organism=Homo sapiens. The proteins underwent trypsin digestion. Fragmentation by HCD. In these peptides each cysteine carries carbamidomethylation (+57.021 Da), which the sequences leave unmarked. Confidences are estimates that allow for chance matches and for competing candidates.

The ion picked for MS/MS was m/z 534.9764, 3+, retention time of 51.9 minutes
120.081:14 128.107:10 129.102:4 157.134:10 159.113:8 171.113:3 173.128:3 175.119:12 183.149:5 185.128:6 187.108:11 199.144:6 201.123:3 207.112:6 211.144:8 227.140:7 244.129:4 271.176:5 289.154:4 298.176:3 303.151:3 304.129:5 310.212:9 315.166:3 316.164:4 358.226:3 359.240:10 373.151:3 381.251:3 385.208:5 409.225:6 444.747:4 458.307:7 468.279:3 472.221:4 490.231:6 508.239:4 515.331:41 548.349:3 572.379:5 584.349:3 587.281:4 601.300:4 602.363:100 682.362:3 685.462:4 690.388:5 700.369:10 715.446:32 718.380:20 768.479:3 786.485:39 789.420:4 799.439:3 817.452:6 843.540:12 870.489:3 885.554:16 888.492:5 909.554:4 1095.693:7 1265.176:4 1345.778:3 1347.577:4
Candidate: VSFSSPLVAISGVALR
Confidence: 99%
Modified residues: none; Chemical formula: C73H123N19O21; Precursor mass error: -4.2 ppm; Share of listed intensity explained: 80%; Bond coverage: 10 of 15; From protein: Pappalysin-1 (PAPPA, Q13219); Species: Homo sapiens
Fragment annotation: 120.08 [imm. F]; 157.13 [internal AI-CO]; 159.11 [a2]; 171.11 [internal VA]; 173.13 [internal IS-CO]; 175.12 [y1]; 183.15 [internal PL-CO]; 185.13 [internal AI]; 187.11 [b2]; 201.12 [internal IS]; 211.14 [internal PL]; 244.13 [internal SGV]; 271.18 [y2-NH3]; 298.18 [internal SPL]; 310.21 [internal PLV]; 315.17 [internal SGVA]; 316.16 [b3-H2O]; 358.23 [y7(2+)]; 359.24 [y3]; 381.25 [internal PLVA]; 385.21 [internal SSPL]; 458.31 [y4]; 490.23 [b5-H2O]; 508.24 [b5]; 515.33 [y5]; 548.35 [y11(2+)]; 584.35 [y6-H2O]; 587.28 [b6-H2O]; 602.36 [y6]; 690.39 [a7]; 700.37 [b7-H2O]; 715.45 [y7]; 718.38 [b7]; 768.48 [y8-H2O]; 786.49 [y8]; 799.44 [b8-H2O]; 817.45 [b8]; 885.55 [y9]; 888.49 [b9]; 1095.69 [y11]